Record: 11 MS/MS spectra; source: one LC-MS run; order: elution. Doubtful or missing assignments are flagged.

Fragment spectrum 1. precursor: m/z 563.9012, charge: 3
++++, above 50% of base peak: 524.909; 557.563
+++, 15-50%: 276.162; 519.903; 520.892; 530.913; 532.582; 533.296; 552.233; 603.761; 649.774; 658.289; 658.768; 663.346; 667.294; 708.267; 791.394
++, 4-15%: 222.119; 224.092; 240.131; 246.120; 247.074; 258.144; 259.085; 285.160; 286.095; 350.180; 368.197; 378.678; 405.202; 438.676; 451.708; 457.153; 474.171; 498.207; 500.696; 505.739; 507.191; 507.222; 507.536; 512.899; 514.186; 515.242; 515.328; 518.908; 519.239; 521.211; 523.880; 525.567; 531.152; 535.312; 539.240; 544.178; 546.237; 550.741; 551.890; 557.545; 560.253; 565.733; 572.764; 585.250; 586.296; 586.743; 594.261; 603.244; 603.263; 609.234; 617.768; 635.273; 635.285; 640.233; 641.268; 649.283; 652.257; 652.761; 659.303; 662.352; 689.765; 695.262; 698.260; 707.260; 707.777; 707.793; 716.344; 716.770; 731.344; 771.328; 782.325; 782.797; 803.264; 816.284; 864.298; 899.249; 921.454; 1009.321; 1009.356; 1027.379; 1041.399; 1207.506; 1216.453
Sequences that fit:
  EKQS(ph)SEEEEKETR via the M+1 peak, 55%
  EKQSS(ph)EEEEKETR via the M+1 peak, 30%
From protein: Zinc transporter SLC39A7 (SLC39A7, Q92504)
Matched peaks for the first candidate: 276.162: y2+; 405.202: y3+; 533.296: y4+; 662.352: y5+; 791.394: y6+; 652.257: y10++; 258.144: b2+; 640.233: b5+; 1027.379: b8+; 514.186: b8++; 707.260: b11++; 451.708: y7-H2O++; 560.253: y9-NH3++; 603.263: y10-H3PO4++; 667.294: y11-H3PO4++; 707.777: y11-NH3++; 731.344: y12-H3PO4++; 771.328: y12-H2O++; 240.131: b2-H2O+; 368.197: b3-H2O+; 1009.356: b8-H2O+; 658.289: b11-H3PO4++; 698.260: b11-H2O++; 530.913: p-H3PO4+++; 557.563: p-H2O+++; 603.761: y10-H3PO4++ M+1; 652.761: y10++ M+1

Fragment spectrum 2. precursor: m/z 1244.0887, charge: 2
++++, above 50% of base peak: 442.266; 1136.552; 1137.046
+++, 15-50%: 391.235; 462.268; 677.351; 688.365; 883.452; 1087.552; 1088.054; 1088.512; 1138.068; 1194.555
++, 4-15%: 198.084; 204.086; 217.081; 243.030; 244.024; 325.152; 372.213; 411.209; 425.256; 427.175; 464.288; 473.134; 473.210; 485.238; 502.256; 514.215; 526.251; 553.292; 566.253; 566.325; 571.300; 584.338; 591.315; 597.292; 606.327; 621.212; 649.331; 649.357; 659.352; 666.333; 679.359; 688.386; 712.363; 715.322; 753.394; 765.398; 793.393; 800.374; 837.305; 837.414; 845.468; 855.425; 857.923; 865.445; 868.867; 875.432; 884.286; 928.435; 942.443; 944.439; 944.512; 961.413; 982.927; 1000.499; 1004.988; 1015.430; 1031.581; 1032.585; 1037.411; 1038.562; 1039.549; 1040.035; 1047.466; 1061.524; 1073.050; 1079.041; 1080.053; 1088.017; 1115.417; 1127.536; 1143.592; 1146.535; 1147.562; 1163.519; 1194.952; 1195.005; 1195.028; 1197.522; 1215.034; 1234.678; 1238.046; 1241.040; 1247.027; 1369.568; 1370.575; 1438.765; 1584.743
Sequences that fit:
  SQPPPVAPEPGPVPSS(ph)PSQEPPTK, 65%
  SQPPPVAPEPGPVPS(ph)SPSQEPPTK, 25%
From protein: UBX domain-containing protein 1 (UBXN1, Q04323)
Matched peaks for the first candidate: 442.266: y4+; 571.300: y5+; 883.452: y8+; 1584.743: y15+; 1088.017: y21++; 1136.552: y22++; 606.327: b6+; 677.351: b7+; 1000.499: b10+; 553.292: y5-H2O+; 865.445: y8-H2O+; 1087.552: y22-H3PO4++; 1127.536: y22-H2O++; 198.084: b2-H2O+; 659.352: b7-H2O+; 391.235: PPPV internal; 462.268: PPPVA internal; 591.315: PPVAPE internal; 1088.054: y22-H3PO4++ M+1; 1137.046: y22++ M+1

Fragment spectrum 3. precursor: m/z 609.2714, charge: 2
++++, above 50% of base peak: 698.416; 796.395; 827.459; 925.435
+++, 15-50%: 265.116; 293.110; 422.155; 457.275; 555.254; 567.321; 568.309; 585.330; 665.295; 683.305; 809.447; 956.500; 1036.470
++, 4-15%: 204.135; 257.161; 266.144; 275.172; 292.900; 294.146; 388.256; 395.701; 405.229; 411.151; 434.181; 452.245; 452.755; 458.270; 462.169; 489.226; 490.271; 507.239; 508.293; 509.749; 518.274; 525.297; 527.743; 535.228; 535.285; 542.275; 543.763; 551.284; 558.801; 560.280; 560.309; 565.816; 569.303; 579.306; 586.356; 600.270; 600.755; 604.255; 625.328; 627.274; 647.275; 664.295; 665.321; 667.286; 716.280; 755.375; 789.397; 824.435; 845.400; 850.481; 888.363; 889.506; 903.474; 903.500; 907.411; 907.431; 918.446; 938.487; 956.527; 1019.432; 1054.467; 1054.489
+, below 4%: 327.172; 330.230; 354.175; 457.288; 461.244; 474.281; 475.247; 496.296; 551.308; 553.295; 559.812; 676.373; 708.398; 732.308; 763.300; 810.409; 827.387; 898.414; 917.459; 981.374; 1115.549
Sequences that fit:
  YEELQS(ph)LAGK, 98%
Explained intensity: 60% | From protein: Keratin, type II cytoskeletal 8 (KRT8, P05787)
Matched peaks: 204.135: y2+; 275.172: y3+; 388.256: y4+; 555.254: y5+; 683.305: y6+; 796.395: y7+; 925.435: y8+; 1054.489: y9+; 527.743: y9++; 293.110: b2+; 422.155: b3+; 257.161: y3-H2O+; 457.275: y5-H3PO4+; 585.330: y6-H3PO4+; 665.295: y6-H2O+; 698.416: y7-H3PO4+; 827.459: y8-H3PO4+; 907.431: y8-H2O+; 956.500: y9-H3PO4+; 1036.470: y9-H2O+; 732.308: b6-H3PO4+; 845.400: b7-H3PO4+; 265.116: a2+; 560.280: p-H3PO4++; 600.270: p-H2O++; 600.755: p-NH3++

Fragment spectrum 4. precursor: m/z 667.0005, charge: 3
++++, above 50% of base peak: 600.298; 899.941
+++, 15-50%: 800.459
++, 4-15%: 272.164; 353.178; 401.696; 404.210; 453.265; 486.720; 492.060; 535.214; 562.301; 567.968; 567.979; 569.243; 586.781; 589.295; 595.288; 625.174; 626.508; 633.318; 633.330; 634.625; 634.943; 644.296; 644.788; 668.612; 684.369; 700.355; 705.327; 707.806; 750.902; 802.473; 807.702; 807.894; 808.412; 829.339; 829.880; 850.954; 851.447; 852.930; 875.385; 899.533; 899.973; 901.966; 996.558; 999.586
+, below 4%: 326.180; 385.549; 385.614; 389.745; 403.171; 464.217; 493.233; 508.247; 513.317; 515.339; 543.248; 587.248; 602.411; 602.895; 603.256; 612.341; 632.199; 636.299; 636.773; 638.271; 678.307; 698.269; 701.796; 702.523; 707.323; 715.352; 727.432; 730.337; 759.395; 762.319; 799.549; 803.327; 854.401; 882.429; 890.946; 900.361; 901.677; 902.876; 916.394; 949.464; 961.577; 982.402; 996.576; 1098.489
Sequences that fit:
  TVPSSVHQS(ph)PVSSLQPIR, 40%
Matched peaks: 513.317: y4+; 800.459: y7+; 899.533: y8+; 996.576: y9+; 899.941: y16++; 600.298: y16+++; 949.464: y17++; 633.318: y17+++; 807.894: b15++; 850.954: y16-H3PO4++; 890.946: y16-H2O++; 678.307: b13-H2O++; 508.247: PSSVH internal

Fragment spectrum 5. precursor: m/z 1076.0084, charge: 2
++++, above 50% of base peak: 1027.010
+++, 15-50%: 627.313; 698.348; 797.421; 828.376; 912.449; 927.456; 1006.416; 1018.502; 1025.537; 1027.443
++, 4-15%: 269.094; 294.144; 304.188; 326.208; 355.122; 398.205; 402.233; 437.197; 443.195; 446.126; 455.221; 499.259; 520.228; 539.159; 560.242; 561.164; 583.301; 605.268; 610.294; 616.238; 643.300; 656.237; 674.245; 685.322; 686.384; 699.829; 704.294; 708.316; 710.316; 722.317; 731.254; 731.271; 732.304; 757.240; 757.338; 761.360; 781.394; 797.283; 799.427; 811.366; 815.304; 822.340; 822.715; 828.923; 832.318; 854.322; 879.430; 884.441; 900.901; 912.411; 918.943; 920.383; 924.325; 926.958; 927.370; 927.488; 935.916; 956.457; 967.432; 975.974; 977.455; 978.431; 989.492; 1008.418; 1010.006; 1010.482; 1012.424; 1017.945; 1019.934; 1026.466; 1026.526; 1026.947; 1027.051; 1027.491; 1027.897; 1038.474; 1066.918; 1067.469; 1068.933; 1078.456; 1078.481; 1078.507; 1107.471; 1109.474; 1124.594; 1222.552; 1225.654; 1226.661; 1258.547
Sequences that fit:
  SLS(ph)QGSTNATVLDVAQTGGHK, 25%
  SLSQGST(ph)NATVLDVAQTGGHK, 25%
  S(ph)LSQGSTNATVLDVAQTGGHK, 25%
  SLSQGS(ph)TNATVLDVAQTGGHK, 20%
From protein: Rap guanine nucleotide exchange factor 2 (RAPGEF2, Q9Y4G8)
Matched peaks for the first candidate: 499.259: y5+; 627.313: y6+; 698.348: y7+; 797.421: y8+; 912.449: y9+; 1025.537: y10+; 1124.594: y11+; 1225.654: y12+; 610.294: y6-NH3+; 926.958: y19-H3PO4++; 967.432: y19-NH3++; 398.205: b4-H3PO4+; 455.221: b5-H3PO4+; 643.300: b7-H3PO4+; 757.338: b8-H3PO4+; 828.376: b9-H3PO4+; 1222.552: b12-NH3+; 1027.010: p-H3PO4++; 1067.469: p-NH3++; 927.456: y19-H3PO4++ M+1; 1226.661: y12+ M+1

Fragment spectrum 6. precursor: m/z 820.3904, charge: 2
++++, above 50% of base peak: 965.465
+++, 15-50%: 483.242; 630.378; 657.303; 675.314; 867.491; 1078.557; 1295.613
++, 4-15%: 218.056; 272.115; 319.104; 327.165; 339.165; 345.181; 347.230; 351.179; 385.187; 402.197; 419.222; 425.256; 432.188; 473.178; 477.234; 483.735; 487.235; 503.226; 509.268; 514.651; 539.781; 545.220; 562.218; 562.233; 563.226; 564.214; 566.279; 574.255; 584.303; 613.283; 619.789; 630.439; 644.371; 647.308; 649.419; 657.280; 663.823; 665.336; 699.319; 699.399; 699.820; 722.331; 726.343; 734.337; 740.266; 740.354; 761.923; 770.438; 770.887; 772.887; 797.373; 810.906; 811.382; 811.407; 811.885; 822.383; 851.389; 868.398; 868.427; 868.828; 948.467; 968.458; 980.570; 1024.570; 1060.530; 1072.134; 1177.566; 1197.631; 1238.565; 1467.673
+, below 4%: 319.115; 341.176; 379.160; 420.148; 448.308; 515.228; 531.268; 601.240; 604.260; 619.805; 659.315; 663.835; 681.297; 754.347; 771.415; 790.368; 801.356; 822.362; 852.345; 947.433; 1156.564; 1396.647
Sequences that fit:
  TAATGC(cam)LPAS(ph)PSVSLK, 99%
Explained intensity: 58% | From protein: Ectoderm-neural cortex protein 1 (ENC1, O14682)
Matched peaks: 347.230: y3+; 630.378: y6+; 797.373: y7+; 868.427: y8+; 965.465: y9+; 483.242: y9++; 1078.557: y10+; 539.781: y10++; 1238.565: y11+; 619.789: y11++; 1295.613: y12+; 1396.647: y13+; 1467.673: y14+; 734.337: y14++; 345.181: b4+; 402.197: b5+; 562.233: b6+; 675.314: b7+; 699.399: y7-H3PO4+; 770.438: y8-H3PO4+; 851.389: y8-NH3+; 867.491: y9-H3PO4+; 980.570: y10-H3PO4+; 1060.530: y10-H2O+; 531.268: y10-NH3++; 1197.631: y12-H3PO4+; 327.165: b4-H2O+; 657.303: b7-H2O+; 754.347: b8-H2O+; 771.415: p-H3PO4++; 811.382: p-H2O++; 811.885: p-NH3++; 319.104: TGC(cam) internal; 432.188: TGC(cam)L internal

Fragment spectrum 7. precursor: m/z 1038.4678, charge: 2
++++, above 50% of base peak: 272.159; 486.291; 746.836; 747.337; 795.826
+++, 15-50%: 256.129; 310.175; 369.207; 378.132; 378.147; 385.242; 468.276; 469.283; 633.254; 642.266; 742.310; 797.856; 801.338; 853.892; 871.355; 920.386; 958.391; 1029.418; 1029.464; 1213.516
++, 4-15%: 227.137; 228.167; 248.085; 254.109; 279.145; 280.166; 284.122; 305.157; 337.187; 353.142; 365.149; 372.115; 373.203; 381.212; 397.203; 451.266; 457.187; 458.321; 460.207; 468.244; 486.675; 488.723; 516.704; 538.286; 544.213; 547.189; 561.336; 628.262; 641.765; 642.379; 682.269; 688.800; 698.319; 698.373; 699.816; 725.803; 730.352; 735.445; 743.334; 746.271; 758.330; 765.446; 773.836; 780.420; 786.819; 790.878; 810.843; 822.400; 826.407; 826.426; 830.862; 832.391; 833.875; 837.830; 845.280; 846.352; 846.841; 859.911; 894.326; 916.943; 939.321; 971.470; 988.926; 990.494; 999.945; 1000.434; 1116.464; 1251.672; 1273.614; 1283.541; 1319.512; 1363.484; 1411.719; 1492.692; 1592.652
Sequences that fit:
  TAVLTPLS(ph)PSASENC(cam)SAYK, 99%
Explained intensity: 47% | From protein: Trafficking protein particle complex subunit 8 (TRAPPC8, Q9Y2L5)
Matched peaks: 310.175: y2+; 381.212: y3+; 468.244: y4+; 742.310: y6+; 871.355: y7+; 958.391: y8+; 1029.418: y9+; 1116.464: y10+; 1213.516: y11+; 795.826: y14++; 846.352: y15++; 272.159: b3+; 385.242: b4+; 486.291: b5+; 1363.484: y12-NH3+; 641.765: y12-H3PO4++; 698.319: y13-H3PO4++; 746.836: y14-H3PO4++; 786.819: y14-H2O++; 837.830: y15-NH3++; 468.276: b5-H2O+; 765.446: b8-H3PO4+; 1029.464: p-H2O++; 256.129: PSA internal; 642.266: y12-H3PO4++ M+1; 747.337: y14-H3PO4++ M+1

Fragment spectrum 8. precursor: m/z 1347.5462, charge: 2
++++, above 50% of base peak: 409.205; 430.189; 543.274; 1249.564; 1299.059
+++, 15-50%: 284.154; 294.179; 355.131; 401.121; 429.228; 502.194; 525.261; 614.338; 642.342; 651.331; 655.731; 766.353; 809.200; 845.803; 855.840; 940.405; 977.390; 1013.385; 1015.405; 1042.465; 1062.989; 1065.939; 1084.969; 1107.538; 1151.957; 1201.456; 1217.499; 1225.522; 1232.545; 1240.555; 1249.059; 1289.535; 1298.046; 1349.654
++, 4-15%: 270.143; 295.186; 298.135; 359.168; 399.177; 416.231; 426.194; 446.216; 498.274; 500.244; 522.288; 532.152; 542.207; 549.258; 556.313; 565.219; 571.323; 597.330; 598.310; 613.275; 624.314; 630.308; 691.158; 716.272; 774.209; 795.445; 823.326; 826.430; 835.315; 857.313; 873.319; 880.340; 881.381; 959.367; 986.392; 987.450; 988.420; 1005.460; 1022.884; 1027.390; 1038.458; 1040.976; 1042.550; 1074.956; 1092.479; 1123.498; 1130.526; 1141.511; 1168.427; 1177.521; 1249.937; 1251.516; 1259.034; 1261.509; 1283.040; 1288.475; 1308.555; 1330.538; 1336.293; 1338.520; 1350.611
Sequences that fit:
  NTVDLVTTC(cam)HIHS(ph)S(ph)SDDEIDFK via the M+1 peak, 25%
  NTVDLVTTC(cam)HIHS(ph)SS(ph)DDEIDFK via the M+1 peak, 20%
  NTVDLVTT(ph)C(cam)HIHS(ph)SSDDEIDFK via the M+1 peak, 15%
  NTVDLVT(ph)TC(cam)HIHS(ph)SSDDEIDFK via the M+1 peak, 10%
Matched peaks for the first candidate: 294.179: y2+; 409.205: y3+; 522.288: y4+; 651.331: y5+; 766.353: y6+; 881.381: y7+; 430.189: b4+; 543.274: b5+; 642.342: b6+; 1141.511: b10+; 977.390: y16-H3PO4++; 298.135: b3-NH3+; 525.261: b5-H2O+; 826.430: b8-H2O+; 1298.046: p-H3PO4++; 1338.520: p-NH3++; 429.228: TVDL internal

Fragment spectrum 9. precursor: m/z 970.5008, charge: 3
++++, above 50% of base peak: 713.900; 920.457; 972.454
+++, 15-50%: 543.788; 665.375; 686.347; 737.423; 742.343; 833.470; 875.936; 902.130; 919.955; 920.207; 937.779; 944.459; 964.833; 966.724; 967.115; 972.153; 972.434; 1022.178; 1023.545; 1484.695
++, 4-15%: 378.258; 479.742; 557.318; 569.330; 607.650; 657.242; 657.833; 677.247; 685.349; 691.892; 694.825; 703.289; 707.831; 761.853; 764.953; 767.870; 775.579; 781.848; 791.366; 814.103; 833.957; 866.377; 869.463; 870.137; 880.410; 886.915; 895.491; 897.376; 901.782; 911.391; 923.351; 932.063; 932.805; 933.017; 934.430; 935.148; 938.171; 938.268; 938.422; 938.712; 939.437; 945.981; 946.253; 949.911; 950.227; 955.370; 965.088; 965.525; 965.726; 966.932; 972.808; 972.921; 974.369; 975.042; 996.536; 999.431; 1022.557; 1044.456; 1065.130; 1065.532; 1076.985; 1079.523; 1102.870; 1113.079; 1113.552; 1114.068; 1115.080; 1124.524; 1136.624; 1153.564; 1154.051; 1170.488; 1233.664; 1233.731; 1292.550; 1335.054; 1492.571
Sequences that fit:
  SKPSN(deam)GLPPS(ph)PTPAAPPPLPSTPAPPVTR, 70%
Matched peaks: 569.330: y5+; 737.423: y7+; 1022.557: y10+; 665.375: y13++; 713.900: y14++; 833.470: y17++; 1113.079: y22++; 685.349: b7+; 742.343: b15++; 944.459: b19++; 657.833: b14-H3PO4++; 781.848: b16-H2O++; 964.833: p-NH3+++

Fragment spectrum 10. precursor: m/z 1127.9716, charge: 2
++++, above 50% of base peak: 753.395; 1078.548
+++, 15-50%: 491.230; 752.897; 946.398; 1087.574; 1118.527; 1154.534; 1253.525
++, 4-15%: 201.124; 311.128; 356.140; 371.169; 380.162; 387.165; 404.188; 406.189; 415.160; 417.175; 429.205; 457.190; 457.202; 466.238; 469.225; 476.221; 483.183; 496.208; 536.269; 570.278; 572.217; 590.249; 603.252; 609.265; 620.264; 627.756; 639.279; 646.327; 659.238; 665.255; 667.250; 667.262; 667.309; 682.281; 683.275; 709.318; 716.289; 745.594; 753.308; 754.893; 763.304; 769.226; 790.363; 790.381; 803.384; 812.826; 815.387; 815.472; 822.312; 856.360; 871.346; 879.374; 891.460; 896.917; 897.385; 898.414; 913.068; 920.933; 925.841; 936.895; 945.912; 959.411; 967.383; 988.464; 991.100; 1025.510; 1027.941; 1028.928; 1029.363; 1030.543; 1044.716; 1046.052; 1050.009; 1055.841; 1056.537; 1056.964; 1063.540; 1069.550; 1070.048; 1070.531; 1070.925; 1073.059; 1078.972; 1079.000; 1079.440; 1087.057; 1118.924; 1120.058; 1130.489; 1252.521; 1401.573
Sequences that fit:
  YSNPGYSSFPS(ph)PTGLEPSC(cam)K, 80%
Matched peaks: 491.230: y4+; 620.264: y5+; 790.381: y7+; 988.464: y9+; 1252.521: y11+; 897.385: y16++; 945.912: y17++; 682.281: b6+; 856.360: b8+; 603.252: y5-NH3+; 1154.534: y11-H3PO4+; 896.917: y17-H3PO4++; 936.895: y17-H2O++; 665.255: b6-NH3+; 1078.972: p-H3PO4++; 1253.525: y11+ M+1

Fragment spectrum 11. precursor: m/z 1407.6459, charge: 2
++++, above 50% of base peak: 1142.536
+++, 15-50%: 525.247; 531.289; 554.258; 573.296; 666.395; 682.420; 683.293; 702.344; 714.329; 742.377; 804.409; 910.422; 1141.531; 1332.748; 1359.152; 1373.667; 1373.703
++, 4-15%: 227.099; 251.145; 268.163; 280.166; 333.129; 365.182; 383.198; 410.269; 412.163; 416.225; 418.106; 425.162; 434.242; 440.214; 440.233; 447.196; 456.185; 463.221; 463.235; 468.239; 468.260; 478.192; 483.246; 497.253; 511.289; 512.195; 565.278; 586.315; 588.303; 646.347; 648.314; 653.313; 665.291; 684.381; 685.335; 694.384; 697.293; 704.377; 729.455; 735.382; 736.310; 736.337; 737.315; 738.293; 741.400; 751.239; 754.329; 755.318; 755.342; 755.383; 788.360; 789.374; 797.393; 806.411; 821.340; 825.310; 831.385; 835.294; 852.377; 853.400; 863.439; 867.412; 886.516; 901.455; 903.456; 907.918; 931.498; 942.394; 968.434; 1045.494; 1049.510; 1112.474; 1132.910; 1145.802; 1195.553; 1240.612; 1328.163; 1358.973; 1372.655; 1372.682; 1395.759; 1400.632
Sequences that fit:
  PS(ph)PLGPPC(cam)LPVMDPETTLEEPETAR via the M+1 peak, 90%
Explained intensity: 15% | From protein: Zinc finger protein 446 (ZNF446, Q9NWS9)
Matched peaks: 573.296: y5+; 702.344: y6+; 831.385: y7+; 1372.655: y12+; 907.918: y16++; 1141.531: y20++; 1195.553: b11+; 434.242: b5-H3PO4+; 531.289: b6-H3PO4+; 901.455: b9-H3PO4+; 1373.667: y12+ M+1

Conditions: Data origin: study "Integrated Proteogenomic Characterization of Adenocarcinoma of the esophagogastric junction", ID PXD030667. The sample comes from Homo sapiens. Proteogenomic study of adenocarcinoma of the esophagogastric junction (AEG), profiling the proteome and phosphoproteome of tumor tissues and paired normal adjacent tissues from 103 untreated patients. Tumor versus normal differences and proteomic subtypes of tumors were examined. Digestion enzyme: trypsin. Mass spectrometer used: autoflex.